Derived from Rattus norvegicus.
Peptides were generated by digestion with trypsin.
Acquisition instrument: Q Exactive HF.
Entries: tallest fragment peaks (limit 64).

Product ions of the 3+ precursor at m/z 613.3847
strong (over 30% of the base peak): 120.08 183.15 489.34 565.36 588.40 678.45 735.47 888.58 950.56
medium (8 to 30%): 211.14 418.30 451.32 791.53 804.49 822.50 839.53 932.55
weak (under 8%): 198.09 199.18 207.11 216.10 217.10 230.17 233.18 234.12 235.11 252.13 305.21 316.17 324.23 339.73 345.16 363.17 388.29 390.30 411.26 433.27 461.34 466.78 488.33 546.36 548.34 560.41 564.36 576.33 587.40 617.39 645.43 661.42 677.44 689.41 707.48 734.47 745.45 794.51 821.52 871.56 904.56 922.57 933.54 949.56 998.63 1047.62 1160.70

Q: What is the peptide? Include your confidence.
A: [TMTpro]-LAVFSQPIINK[TMTpro]
Estimated probability: 99%
Alternatives: nothing close

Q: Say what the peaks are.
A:
- 120.08: F immonium
- 183.15: int PI-CO
- 198.09: int SQ-H2O
- 207.11: int FS-CO
- 211.14: int PI
- 216.10: int SQ
- 217.10: int FS-H2O
- 235.11: int FS
- 305.21: cleaved tag
- 324.23: int PII
- 339.73: y(3)^2
- 345.16: int FSQ-H2O
- 363.17: int FSQ
- 390.30: a(1)
- 418.30: b(1)
- 451.32: y(1)
- 461.34: a(2)
- 489.34: b(2)
- 548.34: y(2)-NH3
- 560.41: a(3)
- 565.36: y(2)
- 588.40: b(3)
- 661.42: y(3)-NH3
- 678.45: y(3)
- 707.48: a(4)
- 735.47: b(4)
- 791.53: y(4)
- 794.51: a(5)
- 804.49: b(5)-H2O
- 822.50: b(5)
- 871.56: y(5)-NH3
- 888.58: y(5)
- 922.57: a(6)
- 932.55: b(6)-H2O
- 933.54: b(6)-NH3
- 950.56: b(6)
- 1047.62: b(7)
- 1160.70: b(8)